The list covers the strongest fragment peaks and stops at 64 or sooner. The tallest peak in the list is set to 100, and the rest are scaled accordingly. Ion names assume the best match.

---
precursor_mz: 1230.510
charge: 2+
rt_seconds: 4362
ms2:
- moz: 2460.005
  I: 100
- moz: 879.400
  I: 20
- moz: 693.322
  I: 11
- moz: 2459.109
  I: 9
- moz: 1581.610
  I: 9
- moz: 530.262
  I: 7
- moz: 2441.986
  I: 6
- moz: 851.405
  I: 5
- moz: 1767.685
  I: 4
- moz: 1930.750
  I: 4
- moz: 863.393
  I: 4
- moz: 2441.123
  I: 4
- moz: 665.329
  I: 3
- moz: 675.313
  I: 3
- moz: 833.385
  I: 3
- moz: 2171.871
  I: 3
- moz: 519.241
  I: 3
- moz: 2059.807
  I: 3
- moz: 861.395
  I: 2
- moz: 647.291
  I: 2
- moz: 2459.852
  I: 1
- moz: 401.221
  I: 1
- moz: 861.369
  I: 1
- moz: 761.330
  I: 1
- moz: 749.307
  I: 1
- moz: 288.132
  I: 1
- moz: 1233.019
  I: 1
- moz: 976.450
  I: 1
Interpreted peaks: y4 (519.241), y5 +Q (647.291), y13 (1581.610), y14 +W (1767.685), y15 +Y (1930.750), y16 +E (2059.807), b2 +TW (288.132), b3 +I (401.221), b4 +E (530.262), b5 +Y (693.322), b6 +W (879.400), b7 +P (976.450), b5-H2O (675.313), b6-H2O (861.395), a5 (665.329), a6 (851.405), precursor (2460.005)
Interpretation: TWIEYWPTSDEC(cam)NMQDQEK - 90%
Elemental formula: C106H150N26O38S2
Monoisotopic mass: 2459.0046 Da
Bond coverage: 8 of 18
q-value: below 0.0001
Measured neutral mass: 2459.005 Da
Order not fixed by the main ion series: T1-W2, T8-M14, D16-K19

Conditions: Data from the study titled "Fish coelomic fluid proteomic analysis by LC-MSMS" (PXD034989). The sample was digested using trypsin. The instrument was timsTOF Pro.